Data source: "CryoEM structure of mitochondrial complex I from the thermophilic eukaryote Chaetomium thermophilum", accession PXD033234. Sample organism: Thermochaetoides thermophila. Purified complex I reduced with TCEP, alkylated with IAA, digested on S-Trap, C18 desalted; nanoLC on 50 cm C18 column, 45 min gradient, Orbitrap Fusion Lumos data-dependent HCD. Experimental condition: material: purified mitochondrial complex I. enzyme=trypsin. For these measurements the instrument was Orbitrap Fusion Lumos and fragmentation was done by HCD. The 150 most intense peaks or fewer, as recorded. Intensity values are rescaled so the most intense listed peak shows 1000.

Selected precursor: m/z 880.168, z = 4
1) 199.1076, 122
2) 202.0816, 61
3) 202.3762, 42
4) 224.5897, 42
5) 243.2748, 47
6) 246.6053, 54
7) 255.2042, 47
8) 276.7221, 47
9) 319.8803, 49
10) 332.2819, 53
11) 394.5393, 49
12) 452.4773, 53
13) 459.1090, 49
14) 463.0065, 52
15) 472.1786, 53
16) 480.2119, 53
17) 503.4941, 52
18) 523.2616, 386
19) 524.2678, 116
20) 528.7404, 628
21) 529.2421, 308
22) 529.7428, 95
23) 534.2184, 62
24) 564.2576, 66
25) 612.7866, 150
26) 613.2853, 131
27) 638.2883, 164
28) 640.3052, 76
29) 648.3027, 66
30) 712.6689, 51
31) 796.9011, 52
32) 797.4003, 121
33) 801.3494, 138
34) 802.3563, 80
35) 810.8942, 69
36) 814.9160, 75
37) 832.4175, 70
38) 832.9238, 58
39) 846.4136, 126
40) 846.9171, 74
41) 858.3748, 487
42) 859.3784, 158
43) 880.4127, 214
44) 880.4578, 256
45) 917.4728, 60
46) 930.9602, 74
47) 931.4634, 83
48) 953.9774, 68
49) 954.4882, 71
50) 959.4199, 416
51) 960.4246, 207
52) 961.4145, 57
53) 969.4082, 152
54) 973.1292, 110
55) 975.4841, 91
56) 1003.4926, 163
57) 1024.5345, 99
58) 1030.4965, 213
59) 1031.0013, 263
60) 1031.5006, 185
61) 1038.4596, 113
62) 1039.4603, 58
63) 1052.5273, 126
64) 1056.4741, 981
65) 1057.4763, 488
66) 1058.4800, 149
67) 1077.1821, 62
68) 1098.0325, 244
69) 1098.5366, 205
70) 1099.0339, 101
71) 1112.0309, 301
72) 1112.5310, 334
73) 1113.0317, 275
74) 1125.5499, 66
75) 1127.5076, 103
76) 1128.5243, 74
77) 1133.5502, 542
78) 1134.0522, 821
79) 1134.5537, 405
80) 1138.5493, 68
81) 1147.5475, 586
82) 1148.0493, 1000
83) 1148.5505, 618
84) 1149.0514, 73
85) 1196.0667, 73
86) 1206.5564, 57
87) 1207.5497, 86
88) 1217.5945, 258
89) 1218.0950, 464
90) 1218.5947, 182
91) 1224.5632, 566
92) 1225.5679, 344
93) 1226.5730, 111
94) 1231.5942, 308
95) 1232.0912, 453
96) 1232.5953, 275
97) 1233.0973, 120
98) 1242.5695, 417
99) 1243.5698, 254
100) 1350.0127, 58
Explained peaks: 199.1076 [internal PT], 202.0816 [b3], 472.1786 [b7-18], 480.2119 [y9(2+)], 523.2616 [y5], 524.2678 [y5 13C], 528.7404 [y10(2+)], 529.2421 [internal PGPGGY], 534.2184 [internal PTGYD], 564.2576 [y11(2+)], 612.7866 [y12(2+)], 613.2853 [y12(2+) 13C], 638.2883 [y6], 640.3052 [internal PSRPSD], 648.3027 [y13(2+)], 801.3494 [y7], 802.3563 [y7 13C], 858.3748 [y8], 859.3784 [y8 13C], 959.4199 [y9], 960.4246 [y9 13C], 1030.4965 [b23(2+)], 1031.0013 [b23(2+) 13C], 1031.5006 [b23(2+) 13C2], 1038.4596 [y10-18], 1039.4603 [y10-18 13C], 1056.4741 [y10], 1057.4763 [y10 13C], 1058.4800 [y10 13C2], 1077.1821 [y33(3+)], 1112.0309 [b24(2+)], 1112.5310 [b24(2+) 13C], 1113.0317 [b24(2+) 13C2], 1127.5076 [y11], 1138.5493 [y23(2+)], 1147.5475 [b25(2+)], 1148.0493 [b25(2+) 13C], 1148.5505 [b25(2+) 13C2], 1149.0514 [b25(2+) 13C3], 1196.0667 [b26(2+)], 1206.5564 [y12-18], 1224.5632 [y12], 1225.5679 [y12 13C], 1226.5730 [y12 13C2], 1231.5942 [b27(2+)], 1232.0912 [b27(2+) 13C], 1232.5953 [b27(2+) 13C2], 1233.0973 [b27(2+) 13C3], 1242.5695 [b14], 1243.5698 [b14 13C]
Top hit: SGGSGSGLPSRPSDQRPAPGPGGYAPAPTGYDGYAGR
ID confidence: highly likely, 90%
Chemical formula: C150H225N47O52; Intensity explained: 66%; Backbone bonds with an ion: 13 of 36; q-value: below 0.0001; Species: Chaetomium thermophilum; Order taken from the database: S1-G3, G5-D14, Q15-G23, G33-R37